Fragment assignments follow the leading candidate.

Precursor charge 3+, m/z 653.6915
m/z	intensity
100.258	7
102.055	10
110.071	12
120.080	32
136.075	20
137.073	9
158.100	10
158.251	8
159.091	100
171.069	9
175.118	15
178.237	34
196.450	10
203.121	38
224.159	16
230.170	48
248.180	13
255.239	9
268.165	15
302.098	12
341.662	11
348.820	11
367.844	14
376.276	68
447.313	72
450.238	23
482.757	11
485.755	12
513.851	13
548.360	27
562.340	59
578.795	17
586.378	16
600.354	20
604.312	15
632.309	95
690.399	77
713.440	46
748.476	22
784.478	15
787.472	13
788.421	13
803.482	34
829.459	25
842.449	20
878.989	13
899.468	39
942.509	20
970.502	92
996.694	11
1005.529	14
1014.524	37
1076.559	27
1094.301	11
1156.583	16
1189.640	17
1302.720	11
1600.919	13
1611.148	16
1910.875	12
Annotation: y1 +K[TMT6plex] = 376.276, y2 +A = 447.313, y2++ = 224.159, y3 +D = 562.340, y4 +Q = 690.399, y5 +L = 803.482, b4 = 632.309, b6 +PL = 842.449, b7 +G = 899.468, b8 +A = 970.502, b9 +W = 1156.583, a4 = 604.312, a8 = 942.509, internal PLG = 268.165, E immonium = 102.055, W immonium = 159.091, tag ion = 230.170
Rank 1: [TMT6plex]-DSAEPLGAWLQDAK[TMT6plex]
Confidence in the match: very high
Modified residues: a TMT 6/10/11-plex tag on the N-terminus and a TMT 6/10/11-plex tag on K14
Calculated monoisotopic mass: 1958.0515 Da
Cleavages seen: 9 of 13
Stretches of unproven order: D1-E4, P5-L6

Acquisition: Species: Felis catus. The sample: material: kidney medulla. The peptides result from digestion with trypsin. The instrument was Orbitrap Fusion Lumos.